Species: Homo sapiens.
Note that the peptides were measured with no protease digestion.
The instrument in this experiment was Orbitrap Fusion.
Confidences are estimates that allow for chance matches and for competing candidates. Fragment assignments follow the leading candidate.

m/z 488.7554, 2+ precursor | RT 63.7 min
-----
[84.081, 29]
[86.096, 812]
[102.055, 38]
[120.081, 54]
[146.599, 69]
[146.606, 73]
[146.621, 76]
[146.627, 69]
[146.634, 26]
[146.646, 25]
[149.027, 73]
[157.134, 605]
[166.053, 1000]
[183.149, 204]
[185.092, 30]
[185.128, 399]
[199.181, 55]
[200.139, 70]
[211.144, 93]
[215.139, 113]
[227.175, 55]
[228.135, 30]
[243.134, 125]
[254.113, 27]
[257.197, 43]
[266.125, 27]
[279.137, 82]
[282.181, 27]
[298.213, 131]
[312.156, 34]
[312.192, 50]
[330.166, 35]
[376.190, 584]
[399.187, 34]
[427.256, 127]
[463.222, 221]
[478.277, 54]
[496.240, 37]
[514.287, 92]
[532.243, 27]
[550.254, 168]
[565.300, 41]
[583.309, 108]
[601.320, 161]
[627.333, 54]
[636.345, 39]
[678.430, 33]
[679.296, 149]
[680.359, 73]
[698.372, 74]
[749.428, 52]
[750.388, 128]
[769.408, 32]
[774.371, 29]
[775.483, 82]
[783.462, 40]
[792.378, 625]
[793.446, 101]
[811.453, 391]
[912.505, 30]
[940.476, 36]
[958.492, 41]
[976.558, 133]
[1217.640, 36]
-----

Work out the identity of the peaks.
166.053: y1 +M(ox)
279.137: y2 +I
376.190: y3 +P
463.222: y4 +S
550.254: y5 +S
679.296: y6 +E
792.378: y7 +L
185.128: b2 +AI
298.213: b3 +L
427.256: b4 +E
514.287: b5 +S
601.320: b6 +S
698.372: b7 +P
811.453: b8 +I
215.139: y2-CH4SO
312.192: y3-CH4SO
532.243: y5-H2O
774.371: y7-H2O
583.309: b6-H2O
680.359: b7-H2O
793.446: b8-H2O
157.134: a2
783.462: a8
183.149: PI-CO internal
185.092: SP internal
199.181: IL-CO internal
211.144: PI internal
227.175: IL internal
243.134: LE internal
312.156: LES-H2O internal
330.166: LES internal
86.096: immonium L/I
102.055: immonium E

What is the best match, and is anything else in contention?
1. AILESSPIM(ox)	99%